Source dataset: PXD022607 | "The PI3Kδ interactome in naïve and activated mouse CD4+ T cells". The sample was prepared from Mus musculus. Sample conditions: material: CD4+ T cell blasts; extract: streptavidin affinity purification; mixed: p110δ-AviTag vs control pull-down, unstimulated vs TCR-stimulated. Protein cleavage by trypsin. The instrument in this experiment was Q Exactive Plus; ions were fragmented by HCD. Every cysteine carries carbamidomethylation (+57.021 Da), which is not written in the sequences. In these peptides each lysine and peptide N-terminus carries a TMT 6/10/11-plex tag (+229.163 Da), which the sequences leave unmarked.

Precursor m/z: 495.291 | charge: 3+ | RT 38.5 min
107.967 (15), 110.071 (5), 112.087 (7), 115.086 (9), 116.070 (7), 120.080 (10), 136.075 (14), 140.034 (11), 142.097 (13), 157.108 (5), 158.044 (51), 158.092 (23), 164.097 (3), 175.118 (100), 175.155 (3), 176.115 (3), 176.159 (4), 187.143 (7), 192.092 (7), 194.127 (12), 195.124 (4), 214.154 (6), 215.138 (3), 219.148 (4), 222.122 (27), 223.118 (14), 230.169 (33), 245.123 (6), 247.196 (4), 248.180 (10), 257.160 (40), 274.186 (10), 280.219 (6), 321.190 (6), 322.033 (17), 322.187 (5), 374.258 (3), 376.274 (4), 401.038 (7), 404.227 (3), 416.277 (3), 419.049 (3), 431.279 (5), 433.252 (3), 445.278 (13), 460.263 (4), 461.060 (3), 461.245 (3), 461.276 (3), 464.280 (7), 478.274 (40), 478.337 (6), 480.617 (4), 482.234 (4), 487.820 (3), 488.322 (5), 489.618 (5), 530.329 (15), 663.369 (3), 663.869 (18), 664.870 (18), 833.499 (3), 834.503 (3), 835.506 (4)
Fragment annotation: y1 (175.12), intact tag (230.17), y1-NH3 (158.09), b6(2+) (530.33), Imm-Y (136.08), b4(2+) (445.28), Imm-R-NH3 (112.09), y2-NH3 (245.12), precursor-NH3(3+) (489.62), y1-H2O (157.11), y4 (482.23)
Possible sequences:
#1 KTSNLGYSR | 98%
Elemental formula: C59[13C]8H112N16[15N]2O19
Theoretical neutral mass: 1482.8560 Da
Backbone bonds with an ion: 4 of 8
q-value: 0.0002
Protein: Zinc finger protein Pegasus (Ikzf5, Q8BU00)
Position in protein: 185-193
Taxon: Mus musculus
Measured neutral mass: 1482.851 Da
Residues whose order the peaks leave open: K1-N4, Y7-S8